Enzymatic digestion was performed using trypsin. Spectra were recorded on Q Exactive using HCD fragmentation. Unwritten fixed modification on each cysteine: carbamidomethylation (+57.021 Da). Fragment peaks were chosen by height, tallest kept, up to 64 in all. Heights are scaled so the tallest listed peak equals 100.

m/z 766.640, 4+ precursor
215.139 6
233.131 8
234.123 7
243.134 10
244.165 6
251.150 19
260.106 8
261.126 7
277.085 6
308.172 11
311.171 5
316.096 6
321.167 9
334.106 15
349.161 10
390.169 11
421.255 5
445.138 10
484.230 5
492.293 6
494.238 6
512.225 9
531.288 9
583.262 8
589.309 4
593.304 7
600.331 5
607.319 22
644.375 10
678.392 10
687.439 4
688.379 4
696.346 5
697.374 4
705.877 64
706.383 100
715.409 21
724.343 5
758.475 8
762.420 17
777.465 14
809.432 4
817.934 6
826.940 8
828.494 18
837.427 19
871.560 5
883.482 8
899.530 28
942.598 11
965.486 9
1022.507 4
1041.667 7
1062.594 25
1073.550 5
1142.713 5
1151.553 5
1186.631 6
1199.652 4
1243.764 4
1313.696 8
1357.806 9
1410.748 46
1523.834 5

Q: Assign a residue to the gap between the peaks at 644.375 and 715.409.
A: The interval measures 71.034 and matches alanine (A), residue mass 71.037.

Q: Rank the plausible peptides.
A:
1) IHGLADVMQGEM(ox)IELPGGHYALALNLER: 99%

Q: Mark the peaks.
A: 215.139 internal IE-CO, 233.131 internal M(ox)I-CO, 243.134 internal IE, 251.150 b2, 260.106 internal MQ, 261.126 internal M(ox)I, 277.085 internal EM(ox), 308.172 b3, 316.096 internal GEM(ox)-H2O, 334.106 internal GEM(ox), 349.161 internal PGGH, 390.169 internal EM(ox)I, 421.255 b4, 492.293 b5, 512.225 internal PGGHY, 531.288 y4, 583.262 internal PGGHYA, 589.309 b6-H2O, 600.331 y10++, 607.319 b6, 644.375 y5, 678.392 a7, 688.379 b7-H2O, 705.877 y13++, 706.383 b7, 715.409 y6, 762.420 y14++, 809.432 a8, 817.934 y15-H2O++, 826.940 y15++, 828.494 y7, 837.427 b8, 883.482 y16++, 899.530 y8, 965.486 b9, 1022.507 b10, 1062.594 y9, 1151.553 b11, 1199.652 y10, 1313.696 y12, 1410.748 y13, 1523.834 y14

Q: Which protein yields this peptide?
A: ATP synthase subunit alpha (atpA, B6EHT9), residues 41 to 68.